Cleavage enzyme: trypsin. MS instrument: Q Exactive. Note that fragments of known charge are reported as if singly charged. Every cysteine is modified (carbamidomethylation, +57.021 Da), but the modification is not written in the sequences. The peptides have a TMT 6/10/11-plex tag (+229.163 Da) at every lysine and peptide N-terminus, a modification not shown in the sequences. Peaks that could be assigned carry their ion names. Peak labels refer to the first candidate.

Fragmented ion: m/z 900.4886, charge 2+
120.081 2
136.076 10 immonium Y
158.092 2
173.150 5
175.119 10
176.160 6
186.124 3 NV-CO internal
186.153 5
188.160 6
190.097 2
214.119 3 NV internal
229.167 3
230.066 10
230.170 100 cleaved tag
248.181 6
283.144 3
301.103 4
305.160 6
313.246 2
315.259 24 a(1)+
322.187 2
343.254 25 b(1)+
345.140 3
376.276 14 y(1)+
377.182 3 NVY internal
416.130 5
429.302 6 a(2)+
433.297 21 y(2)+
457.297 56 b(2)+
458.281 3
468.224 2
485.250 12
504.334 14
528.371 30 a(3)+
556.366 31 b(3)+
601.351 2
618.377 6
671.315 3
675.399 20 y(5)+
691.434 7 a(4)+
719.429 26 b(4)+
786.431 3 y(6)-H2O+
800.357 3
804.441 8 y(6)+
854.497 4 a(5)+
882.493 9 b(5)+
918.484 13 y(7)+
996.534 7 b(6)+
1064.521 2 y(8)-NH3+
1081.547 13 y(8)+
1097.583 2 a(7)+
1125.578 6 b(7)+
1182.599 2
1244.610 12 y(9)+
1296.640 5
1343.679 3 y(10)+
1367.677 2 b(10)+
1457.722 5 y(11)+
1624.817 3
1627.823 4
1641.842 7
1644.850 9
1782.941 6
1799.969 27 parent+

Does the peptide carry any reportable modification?
No modification to report.

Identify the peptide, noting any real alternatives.
INVYYNEANGGK
Est. probability: 99%

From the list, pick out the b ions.
b1, b2, b3, b4, b5, b6, b7 and b10.

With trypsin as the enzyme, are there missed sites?
Count: 0.

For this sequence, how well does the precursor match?
Expected m/z 900.4882; deviation +0.4 ppm.

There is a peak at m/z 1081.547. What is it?
The ion y(8)+ gives the peak at m/z 1081.547; it corresponds to the last 8 residues (YNEANGGK), charge 1+.